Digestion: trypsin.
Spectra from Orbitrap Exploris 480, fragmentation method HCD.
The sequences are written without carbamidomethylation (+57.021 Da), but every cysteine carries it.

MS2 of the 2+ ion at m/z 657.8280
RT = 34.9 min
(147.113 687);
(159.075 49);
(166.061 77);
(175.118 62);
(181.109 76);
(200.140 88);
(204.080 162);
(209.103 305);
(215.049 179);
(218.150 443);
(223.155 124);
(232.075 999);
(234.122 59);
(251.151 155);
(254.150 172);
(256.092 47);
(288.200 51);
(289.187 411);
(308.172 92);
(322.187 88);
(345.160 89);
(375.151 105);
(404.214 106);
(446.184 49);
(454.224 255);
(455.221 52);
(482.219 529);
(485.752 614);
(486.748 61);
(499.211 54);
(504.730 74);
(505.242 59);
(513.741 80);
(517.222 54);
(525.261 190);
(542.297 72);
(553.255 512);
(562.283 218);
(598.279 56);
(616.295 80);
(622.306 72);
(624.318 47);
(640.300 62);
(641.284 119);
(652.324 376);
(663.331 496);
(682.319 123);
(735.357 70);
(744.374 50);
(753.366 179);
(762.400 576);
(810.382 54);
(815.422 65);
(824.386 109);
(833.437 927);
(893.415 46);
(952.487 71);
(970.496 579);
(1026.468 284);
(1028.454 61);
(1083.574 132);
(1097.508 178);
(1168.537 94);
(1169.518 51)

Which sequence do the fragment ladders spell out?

The precursor is at m/z 657.8280, its charge is 2+, and its neutral mass is 1313.641 Da.

y ladder (C-terminus first), start = water + proton (19.018):
y1 147.113: +128.095 = K
y2 218.150: +71.037 = A
y3 289.187: +71.037 = A
y4 404.214: +115.027 = D
y6 562.283: +158.069 = a gap consistent with A + S, or G + T
y7 663.331: +101.048 = T
y8 762.400: +99.069 = V
y9 833.437: +71.037 = A
y10 970.496: +137.059 = H
y11 1083.574: +113.078 = L/I
From the last y ion to the whole peptide (MH+): 231.07 = a gap consistent with A + C(+57.02)

With a proton (1.007) as the starting point, the b ladder from the N-terminus reads:
b2 232.075: +231.068 = a gap consistent with A + C(+57.02)
b3 345.160: +113.085 = L/I
b4 482.219: +137.059 = H
b5 553.255: +71.036 = A
b6 652.324: +99.069 = V
b7 753.366: +101.042 = T
b ion 1026.468: +273.102 = a gap consistent with C(+57.02) + L/I, or S + W
b ion 1097.508: +71.040 = A
b ion 1168.537: +71.029 = A
Subtract the last b ion from the whole peptide (MH+, less water): 128.10 = K

Partial sequence: [231.068]LHAVT[158.069]DAAK. Each L may be isoleucine.

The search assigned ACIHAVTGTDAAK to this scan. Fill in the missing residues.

231.068: AC[+57.0215], 231.068 by calculation
158.069: GT, 158.069 by calculation
Total: 1313.640 Da calculated, 1313.641 Da from the precursor.

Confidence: near certain
What each peak is:
147.113 → y1
159.075 → int. TG
181.109 → int. HA-CO
200.140 → y2-H2O
204.080 → a2
209.103 → int. HA
218.150 → y2
223.155 → int. IH-CO
232.075 → b2
251.151 → int. IH
289.187 → y3
308.172 → int. HAV
322.187 → int. IHA
345.160 → b3
375.151 → int. TGTD
404.214 → y4
454.224 → a4
482.219 → b4
485.752 → y10(2+)
504.730 → b10-H2O(2+)
513.741 → b10(2+)
525.261 → a5
542.297 → y11(2+)
553.255 → b5
562.283 → y6
622.306 → y12(2+)
652.324 → b6
663.331 → y7
735.357 → b7-H2O
753.366 → b7
762.400 → y8
815.422 → y9-H2O
833.437 → y9
952.487 → y10-H2O
970.496 → y10
1026.468 → b10
1083.574 → y11
1097.508 → b11
1168.537 → b12